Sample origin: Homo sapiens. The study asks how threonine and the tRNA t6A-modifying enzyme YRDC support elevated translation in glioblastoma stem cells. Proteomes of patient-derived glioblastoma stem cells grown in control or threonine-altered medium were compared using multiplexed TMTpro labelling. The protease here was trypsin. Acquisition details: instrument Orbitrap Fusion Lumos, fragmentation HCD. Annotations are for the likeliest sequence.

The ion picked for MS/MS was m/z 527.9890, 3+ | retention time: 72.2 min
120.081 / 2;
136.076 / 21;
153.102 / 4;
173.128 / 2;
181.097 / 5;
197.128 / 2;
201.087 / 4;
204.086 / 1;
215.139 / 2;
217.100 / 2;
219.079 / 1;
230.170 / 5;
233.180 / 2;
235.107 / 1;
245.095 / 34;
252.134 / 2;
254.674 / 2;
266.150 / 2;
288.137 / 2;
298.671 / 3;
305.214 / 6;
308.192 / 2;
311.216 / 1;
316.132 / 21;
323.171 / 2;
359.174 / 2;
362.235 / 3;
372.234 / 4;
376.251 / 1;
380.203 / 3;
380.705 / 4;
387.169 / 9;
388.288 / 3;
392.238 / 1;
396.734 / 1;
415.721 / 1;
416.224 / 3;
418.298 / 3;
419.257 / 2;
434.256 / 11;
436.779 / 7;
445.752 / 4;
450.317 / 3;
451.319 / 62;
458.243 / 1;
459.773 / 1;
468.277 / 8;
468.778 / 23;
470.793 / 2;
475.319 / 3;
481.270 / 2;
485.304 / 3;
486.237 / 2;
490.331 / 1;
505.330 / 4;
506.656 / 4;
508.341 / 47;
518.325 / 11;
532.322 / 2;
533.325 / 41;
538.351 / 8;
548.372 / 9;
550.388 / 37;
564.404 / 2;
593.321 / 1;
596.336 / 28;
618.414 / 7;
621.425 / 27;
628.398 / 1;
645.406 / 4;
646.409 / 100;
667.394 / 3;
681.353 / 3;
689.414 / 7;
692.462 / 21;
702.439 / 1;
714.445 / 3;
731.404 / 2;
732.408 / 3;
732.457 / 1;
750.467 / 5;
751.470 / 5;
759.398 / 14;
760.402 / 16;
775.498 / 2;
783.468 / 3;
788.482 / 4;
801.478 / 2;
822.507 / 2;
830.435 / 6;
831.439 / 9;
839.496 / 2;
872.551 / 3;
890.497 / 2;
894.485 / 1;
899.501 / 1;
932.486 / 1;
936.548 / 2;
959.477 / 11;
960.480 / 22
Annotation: 217.10: int. PM(ox)-CO | 219.08: int. M(ox)A | 245.10: int. PM(ox) | 305.21: whole tag | 311.22: y3^2 | 316.13: int. PM(ox)A | 387.17: int. PM(ox)AA | 434.26: b1 | 436.78: y6-CH4SO^2 | 451.32: y1 | 468.78: y6^2 | 486.24: int. PM(ox)AAV | 505.33: a2 | 506.66: p-CH4SO^3 | 533.33: b2 | 550.39: y2 | 618.41: a3 | 621.43: y3 | 628.40: b3-H2O | 646.41: b3 | 692.46: y4 | 775.50: y5-CH4SO | 839.50: y5 | 872.55: y6-CH4SO | 890.50: b5 | 936.55: y6
Assignment: (tmtpro)-EVIPM(ox)AAVK(tmtpro) - 99%
Mods: a TMTpro tag on the N-terminus, oxidation on M5 and a TMTpro tag on K9
Molecular formula: C59[13C]14H126N12[15N]4O19S
Monoisotopic mass: 1580.9457 Da
Share of listed intensity explained: 54%
Bond coverage: 8 of 8
Measured neutral mass: 1580.945 Da